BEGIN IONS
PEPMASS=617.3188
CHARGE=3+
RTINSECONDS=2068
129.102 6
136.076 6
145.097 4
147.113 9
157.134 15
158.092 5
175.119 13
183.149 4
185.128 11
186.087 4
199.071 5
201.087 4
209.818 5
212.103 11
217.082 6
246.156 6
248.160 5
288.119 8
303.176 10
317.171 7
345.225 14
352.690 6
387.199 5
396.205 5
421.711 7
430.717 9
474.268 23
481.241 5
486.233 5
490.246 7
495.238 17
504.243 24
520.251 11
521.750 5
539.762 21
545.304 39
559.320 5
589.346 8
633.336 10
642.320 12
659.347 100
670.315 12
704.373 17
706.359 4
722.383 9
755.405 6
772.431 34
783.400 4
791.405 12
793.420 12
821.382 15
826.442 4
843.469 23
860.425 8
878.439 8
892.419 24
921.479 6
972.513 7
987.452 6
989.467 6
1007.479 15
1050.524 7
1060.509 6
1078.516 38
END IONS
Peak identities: 175.119 -> y1 +R, 246.156 -> y2 +A, 345.225 -> y3 +V, 474.268 -> y4 +E, 545.304 -> y5 +A, 659.347 -> y6 +N, 772.431 -> y7 +I, 843.469 -> y8 +A, 972.513 -> y9 +E, 520.251 -> b5, 633.336 -> b6 +L, 317.171 -> b6^2, 704.373 -> b7 +A, 352.690 -> b7^2, 791.405 -> b8 +S, 396.205 -> b8^2, 878.439 -> b9 +S, 1007.479 -> b10 +E, 504.243 -> b10^2, 1078.516 -> b11 +A, 539.762 -> b11^2, 158.092 -> y1-17, 642.320 -> y6-17, 755.405 -> y7-17, 826.442 -> y8-17, 387.199 -> b8-18^2, 860.425 -> b9-18, 430.717 -> b9-18^2, 989.467 -> b10-18, 495.238 -> b10-18^2, 1060.509 -> b11-18, 183.149 -> a2, 1050.524 -> a11, 157.134 -> internal LA-28, 185.128 -> internal LA, 186.087 -> internal NA, 199.071 -> internal SE-18, 201.087 -> internal EA, 217.082 -> internal SE, 288.119 -> internal SEA
Best hit: PLGHDLASSEAINAEVAR - 99%
Modified residues: none
Molecular formula: C78H128N24O28
Calculated monoisotopic mass: 1848.9330 Da
Explained intensity: 75%
Bonds covered: 13 of 17
Protein match: Glucose-6-phosphate 1-dehydrogenase (zwf2, Q0K136)
Organism: Cupriavidus necator
Observed mass: 1848.935 Da
Stretches of unproven order: P1-D5

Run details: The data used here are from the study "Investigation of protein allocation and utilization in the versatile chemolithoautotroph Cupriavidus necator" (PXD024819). Organism of origin: Cupriavidus necator H16. Sample details: strain: H16 (DSM 428); genome: GCA_000009285.2; material: whole cells; setting: chemostat steady state; medium: minimal medium, ammonium limitation (fructose carbon source); dilution rate: 0.20 per hour. enzyme=trypsin. Run on Q Exactive HF, fragmented with HCD.